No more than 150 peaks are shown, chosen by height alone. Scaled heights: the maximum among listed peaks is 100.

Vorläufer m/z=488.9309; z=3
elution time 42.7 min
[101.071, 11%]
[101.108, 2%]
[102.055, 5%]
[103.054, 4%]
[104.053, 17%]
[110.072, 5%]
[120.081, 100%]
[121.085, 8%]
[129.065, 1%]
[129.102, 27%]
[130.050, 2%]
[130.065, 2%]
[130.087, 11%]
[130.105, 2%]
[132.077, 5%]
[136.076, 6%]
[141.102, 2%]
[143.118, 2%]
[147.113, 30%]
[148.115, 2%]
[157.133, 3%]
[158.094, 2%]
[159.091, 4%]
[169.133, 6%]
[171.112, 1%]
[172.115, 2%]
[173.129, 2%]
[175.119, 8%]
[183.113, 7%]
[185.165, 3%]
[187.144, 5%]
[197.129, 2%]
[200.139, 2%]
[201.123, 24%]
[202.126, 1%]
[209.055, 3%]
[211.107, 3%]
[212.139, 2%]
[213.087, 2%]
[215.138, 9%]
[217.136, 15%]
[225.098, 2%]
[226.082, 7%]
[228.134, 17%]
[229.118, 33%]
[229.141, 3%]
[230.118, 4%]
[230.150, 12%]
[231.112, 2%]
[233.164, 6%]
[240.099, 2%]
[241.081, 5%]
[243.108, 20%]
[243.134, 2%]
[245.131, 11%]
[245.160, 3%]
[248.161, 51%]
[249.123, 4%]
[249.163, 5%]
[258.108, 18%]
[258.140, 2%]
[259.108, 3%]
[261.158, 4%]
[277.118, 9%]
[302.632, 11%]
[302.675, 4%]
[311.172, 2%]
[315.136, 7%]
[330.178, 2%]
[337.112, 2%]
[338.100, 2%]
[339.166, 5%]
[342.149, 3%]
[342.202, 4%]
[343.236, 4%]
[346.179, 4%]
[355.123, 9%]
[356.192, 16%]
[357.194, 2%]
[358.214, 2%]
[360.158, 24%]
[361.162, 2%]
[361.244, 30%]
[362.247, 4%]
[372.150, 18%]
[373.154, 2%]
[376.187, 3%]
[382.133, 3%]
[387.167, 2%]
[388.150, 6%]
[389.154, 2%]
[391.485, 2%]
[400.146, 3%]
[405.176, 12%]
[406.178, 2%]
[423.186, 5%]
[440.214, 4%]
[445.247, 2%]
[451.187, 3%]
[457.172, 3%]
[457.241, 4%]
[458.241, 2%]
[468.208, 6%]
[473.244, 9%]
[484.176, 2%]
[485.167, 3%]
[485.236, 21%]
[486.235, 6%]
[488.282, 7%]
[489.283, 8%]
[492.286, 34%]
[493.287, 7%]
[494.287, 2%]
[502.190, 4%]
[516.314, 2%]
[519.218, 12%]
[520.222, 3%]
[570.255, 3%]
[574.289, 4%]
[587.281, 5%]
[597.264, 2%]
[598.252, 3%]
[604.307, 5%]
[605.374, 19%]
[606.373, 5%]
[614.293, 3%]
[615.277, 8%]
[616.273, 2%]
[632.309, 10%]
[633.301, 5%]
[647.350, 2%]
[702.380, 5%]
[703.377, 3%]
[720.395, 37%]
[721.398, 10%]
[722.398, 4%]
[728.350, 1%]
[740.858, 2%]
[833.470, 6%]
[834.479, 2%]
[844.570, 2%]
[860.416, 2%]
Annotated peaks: 101.071 (Imm-Q) | 101.108 (Imm-K) | 102.055 (Imm-E) | 104.053 (Imm-M) | 120.081 (Imm-F) | 121.085 (Imm-F iso1) | 129.102 (y1-H2O) | 130.087 (y1-NH3) | 147.113 (y1) | 148.115 (y1 iso1) | 187.144 (int(LT-CO)) | 197.129 (int(LT-H2O)) | 200.139 (a2) | 201.123 (int(LD-CO)) | 202.126 (int(LD-CO) iso1) | 211.107 (b2-NH3) | 215.138 (int(LT)) | 217.136 (int(LM-CO)) | 228.134 (b2) | 229.118 (int(LD)) | 230.150 (y2-H2O) | 233.164 (int(FL-CO)) | 240.099 (int(QE-H2O)) | 243.108 (int(NQ)) | 245.131 (int(LM)) | 248.161 (y2) | 249.123 (int(EF-CO)) | 249.163 (y2 iso1) | 258.108 (int(QE)) | 259.108 (int(EF-H2O)) | 261.158 (int(FL)) | 277.118 (int(EF)) | 339.166 (b3-NH3) | 342.202 (int(LDL)) | 343.236 (y3-H2O) | 346.179 (int(MLT)) | 356.192 (b3) | 357.194 (b3 iso1) | 358.214 (int(LML)) | 360.158 (int(DLM)) | 361.162 (int(DLM) iso1) | 361.244 (y3) | 362.247 (y3 iso1) | 372.150 (int(NQE)) | 373.154 (int(NQE) iso1) | 376.187 (int(FLD)) | 387.167 (int(QEF-H2O)) | 405.176 (int(QEF)) | 406.178 (int(QEF) iso1) | 457.241 (a4) | 458.241 (a4 iso1) | 468.208 (b4-NH3) | 473.244 (int(LDLM)) | 485.236 (b4) | 486.235 (b4 iso1) | 492.286 (y4) | 493.287 (y4 iso1) | 494.287 (y4 iso2) | 519.218 (int(NQEF)) | 520.222 (int(NQEF) iso1) | 604.307 (a5) | 605.374 (y5) | 606.373 (y5 iso1) | 614.293 (b5-H2O) | 615.277 (b5-NH3) | 632.309 (b5) | 702.380 (y6-H2O) | 720.395 (y6) | 721.398 (y6 iso1) | 722.398 (y6 iso2) | 833.470 (y7) | 834.479 (y7 iso1) | 860.416 (b7)
Suggested sequence: INQEFLDLMLTK
Est. probability: 0.99
PTMs: none | Calculated monoisotopic mass: 1463.7694 Da | Precursor mass error: +1.0 ppm | Share of listed intensity explained: 77% | Cleavages seen: 10 of 11 | From protein: Alpha-1,4 glucan phosphorylase (EmuJ_000501500, A0A068XZS0) | Residues: 403-414 | Protein's organism: Echinococcus multilocularis | Observed mass: 1463.771 Da | Order not fixed by the main ion series: I1-N2

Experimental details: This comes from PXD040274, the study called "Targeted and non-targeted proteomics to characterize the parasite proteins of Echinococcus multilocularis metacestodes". Sampled organism(s): Echinococcus multilocularis. Sample conditions: material: metacestode vesicle tissue; method: nanoLC C18, Q Exactive, data-dependent label-free. Digestion was done with trypsin. The data were collected using HCD fragmentation.